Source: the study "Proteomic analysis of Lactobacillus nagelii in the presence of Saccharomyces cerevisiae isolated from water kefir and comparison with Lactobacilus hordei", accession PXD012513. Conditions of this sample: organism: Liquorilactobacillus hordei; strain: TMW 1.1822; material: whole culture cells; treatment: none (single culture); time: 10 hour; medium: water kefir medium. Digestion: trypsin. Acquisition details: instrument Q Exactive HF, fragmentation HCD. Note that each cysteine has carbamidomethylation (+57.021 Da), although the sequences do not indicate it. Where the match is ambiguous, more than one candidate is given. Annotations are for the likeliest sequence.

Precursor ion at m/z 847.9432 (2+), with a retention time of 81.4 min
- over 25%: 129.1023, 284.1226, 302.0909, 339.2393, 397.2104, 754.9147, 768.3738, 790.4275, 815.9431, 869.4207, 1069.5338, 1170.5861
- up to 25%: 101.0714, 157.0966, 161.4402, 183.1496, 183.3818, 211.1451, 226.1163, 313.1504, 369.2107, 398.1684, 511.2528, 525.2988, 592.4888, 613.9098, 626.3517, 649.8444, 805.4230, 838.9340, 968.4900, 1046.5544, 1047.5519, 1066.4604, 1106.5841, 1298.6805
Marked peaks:
y6: 768.3738
y7 +T: 869.4207
y8 +V: 968.4900
y9 +T: 1069.5338
y10 +T: 1170.5861
y11 +K: 1298.6805
y11(2+): 649.8444
y13(2+) +PL: 754.9147
y14(2+) +A: 790.4275
b3 +DAP: 284.1226
b4 +L: 397.2104
b5 +K: 525.2988
b6 +T: 626.3517
y7-CH4SO: 805.4230
y10-CH4SO: 1106.5841
prec-CH4SO(2+): 815.9431
prec-H2O(2+): 838.9340
int(PL-CO): 183.1496
int(PL): 211.1451
int(PLK): 339.2393
Assignment: DAPLKTTVTGLEM[Oxidation]FR, probability 0.99
PTMs: oxidation on M13
Monoisotopic mass: 1693.8709 Da
Error: +0.6 ppm